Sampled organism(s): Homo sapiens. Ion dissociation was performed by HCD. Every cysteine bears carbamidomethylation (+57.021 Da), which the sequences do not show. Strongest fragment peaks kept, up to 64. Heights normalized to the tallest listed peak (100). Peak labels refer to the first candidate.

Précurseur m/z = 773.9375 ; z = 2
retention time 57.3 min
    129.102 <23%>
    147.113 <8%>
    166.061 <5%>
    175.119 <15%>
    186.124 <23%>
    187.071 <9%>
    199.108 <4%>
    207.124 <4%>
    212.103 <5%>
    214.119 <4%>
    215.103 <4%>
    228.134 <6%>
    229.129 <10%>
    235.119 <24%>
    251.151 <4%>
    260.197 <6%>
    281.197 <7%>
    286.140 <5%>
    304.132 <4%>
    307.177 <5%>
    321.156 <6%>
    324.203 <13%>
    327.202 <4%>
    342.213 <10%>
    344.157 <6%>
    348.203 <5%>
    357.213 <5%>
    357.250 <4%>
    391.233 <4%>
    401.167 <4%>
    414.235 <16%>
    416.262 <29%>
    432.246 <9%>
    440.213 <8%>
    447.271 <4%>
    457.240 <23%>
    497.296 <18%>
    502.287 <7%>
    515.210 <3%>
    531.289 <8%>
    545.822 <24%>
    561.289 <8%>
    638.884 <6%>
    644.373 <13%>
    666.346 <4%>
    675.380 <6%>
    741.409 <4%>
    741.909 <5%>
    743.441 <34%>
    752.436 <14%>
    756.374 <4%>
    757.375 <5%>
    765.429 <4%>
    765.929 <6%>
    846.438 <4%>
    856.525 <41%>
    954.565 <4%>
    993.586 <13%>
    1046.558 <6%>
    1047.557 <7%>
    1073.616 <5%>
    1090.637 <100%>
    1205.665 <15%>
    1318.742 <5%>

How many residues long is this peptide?
A total of 13 residues.

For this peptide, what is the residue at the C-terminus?
Arginine (R).

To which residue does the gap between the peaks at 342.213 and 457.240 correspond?
The separation is 115.027, consistent with aspartate (D) at residue mass 115.027.

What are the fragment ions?
| m/z | ion |
|---|---|
| 175.12 | y1+ |
| 207.12 | PH-CO internal |
| 212.10 | b2-NH3+ |
| 229.13 | b2+ |
| 235.12 | PH internal |
| 251.15 | HL internal |
| 324.20 | b3-H2O+ |
| 342.21 | b3+ |
| 348.20 | PHL internal |
| 357.21 | KLD internal |
| 416.26 | y3+ |
| 440.21 | b4-NH3+ |
| 447.27 | PHLV internal |
| 457.24 | b4+ |
| 497.30 | y8++ |
| 531.29 | y4+ |
| 545.82 | y9++ |
| 644.37 | y5+ |
| 675.38 | PHLVLD internal |
| 743.44 | y6+ |
| 765.43 | p-NH3++ |
| 765.93 | p-NH3++ isotope |
| 856.53 | y7+ |
| 993.59 | y8+ |
| 1073.62 | y9-NH3+ |
| 1090.64 | y9+ |
| 1205.67 | y10+ |
| 1318.74 | y11+ |

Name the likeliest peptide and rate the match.
[Carbamyl]-GKLDPHLVLDQLR - near certain, 99%

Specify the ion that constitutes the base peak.
m/z 1090.637 is labelled y9+, which refers to the last 9 residues (PHLVLDQLR), charge 1+.

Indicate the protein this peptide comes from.
Myosin-10 (MYH10, P35580), residues 688 to 700 (not unique: other genes encoding it, 1).

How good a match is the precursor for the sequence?
Computed m/z 773.9386, giving -1.5 ppm error.